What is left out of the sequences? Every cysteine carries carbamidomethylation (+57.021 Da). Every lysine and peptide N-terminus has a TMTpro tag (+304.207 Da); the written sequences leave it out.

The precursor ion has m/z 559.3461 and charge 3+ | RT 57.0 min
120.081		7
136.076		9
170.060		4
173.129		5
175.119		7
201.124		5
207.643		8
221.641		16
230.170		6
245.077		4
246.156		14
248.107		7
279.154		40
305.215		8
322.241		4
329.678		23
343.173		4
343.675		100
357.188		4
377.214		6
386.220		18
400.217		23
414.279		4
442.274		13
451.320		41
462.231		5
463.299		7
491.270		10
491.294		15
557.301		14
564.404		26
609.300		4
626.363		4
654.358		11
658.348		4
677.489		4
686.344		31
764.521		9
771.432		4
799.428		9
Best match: HDEIISLLK
Match confidence: 99%
PTMs: only the fixed ones; Chemical formula: C64[13C]14H132N14[15N]4O21; Calculated mass: 1675.0166 Da; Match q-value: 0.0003; Source protein: Glutamate receptor-interacting protein 1 (Grip1, P97879); Order taken from the database: none
Annotated peaks:
173.129  IS-CO internal
201.124  IS internal
221.641  b1++
245.077  DE internal
279.154  b2++
305.215  intact tag
343.675  b3++
400.217  b4++
414.279  a1
442.274  b1
451.320  y1
491.270  b6-H2O++
557.301  b2
564.404  y2
658.348  a3
677.489  y3
686.344  b3
764.521  y4
771.432  a4
799.428  b4

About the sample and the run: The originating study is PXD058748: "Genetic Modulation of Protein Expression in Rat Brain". organism=Rattus norvegicus. Sample conditions: material: whole brain. Digest: trypsin. Tandem mass spectra were obtained on Orbitrap Fusion by means of HCD fragmentation.